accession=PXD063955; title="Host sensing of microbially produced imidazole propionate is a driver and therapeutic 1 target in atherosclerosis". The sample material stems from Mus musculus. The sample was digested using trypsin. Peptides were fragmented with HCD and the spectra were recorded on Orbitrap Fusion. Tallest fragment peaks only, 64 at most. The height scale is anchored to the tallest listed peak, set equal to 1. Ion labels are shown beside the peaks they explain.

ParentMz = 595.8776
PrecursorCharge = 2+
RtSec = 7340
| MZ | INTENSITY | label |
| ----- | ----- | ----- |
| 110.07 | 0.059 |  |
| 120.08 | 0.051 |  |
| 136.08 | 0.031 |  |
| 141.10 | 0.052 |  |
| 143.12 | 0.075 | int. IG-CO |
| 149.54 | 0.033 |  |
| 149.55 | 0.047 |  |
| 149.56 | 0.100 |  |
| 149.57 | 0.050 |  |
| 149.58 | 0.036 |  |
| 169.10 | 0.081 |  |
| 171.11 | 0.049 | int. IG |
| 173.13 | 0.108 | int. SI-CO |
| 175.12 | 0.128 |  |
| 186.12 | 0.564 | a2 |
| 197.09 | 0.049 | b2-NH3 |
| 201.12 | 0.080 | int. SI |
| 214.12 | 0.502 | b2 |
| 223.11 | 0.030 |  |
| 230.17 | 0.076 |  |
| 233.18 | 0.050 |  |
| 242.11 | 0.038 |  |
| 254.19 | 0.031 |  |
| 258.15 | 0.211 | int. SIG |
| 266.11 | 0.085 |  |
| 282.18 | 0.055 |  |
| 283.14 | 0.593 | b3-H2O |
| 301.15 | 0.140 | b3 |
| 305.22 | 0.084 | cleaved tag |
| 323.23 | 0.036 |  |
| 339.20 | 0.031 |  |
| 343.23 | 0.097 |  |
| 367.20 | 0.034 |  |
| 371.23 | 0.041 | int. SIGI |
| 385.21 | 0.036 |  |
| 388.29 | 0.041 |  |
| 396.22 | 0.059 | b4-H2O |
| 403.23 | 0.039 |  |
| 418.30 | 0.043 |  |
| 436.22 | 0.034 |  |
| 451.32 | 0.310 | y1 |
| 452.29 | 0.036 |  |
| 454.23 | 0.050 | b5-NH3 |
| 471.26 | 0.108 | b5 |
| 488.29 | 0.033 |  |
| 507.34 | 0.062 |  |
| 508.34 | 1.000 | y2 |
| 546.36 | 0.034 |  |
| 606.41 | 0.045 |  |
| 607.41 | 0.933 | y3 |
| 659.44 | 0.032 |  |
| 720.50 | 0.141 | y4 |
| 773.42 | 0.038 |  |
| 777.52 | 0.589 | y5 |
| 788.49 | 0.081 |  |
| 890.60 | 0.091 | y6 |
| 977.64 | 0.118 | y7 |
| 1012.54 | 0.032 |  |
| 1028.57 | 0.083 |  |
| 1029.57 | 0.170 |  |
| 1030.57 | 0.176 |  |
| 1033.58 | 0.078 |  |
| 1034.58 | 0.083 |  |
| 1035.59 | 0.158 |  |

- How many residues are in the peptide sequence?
  9 residues long.

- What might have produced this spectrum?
    NVSIGIVGK(+304.21)	very strong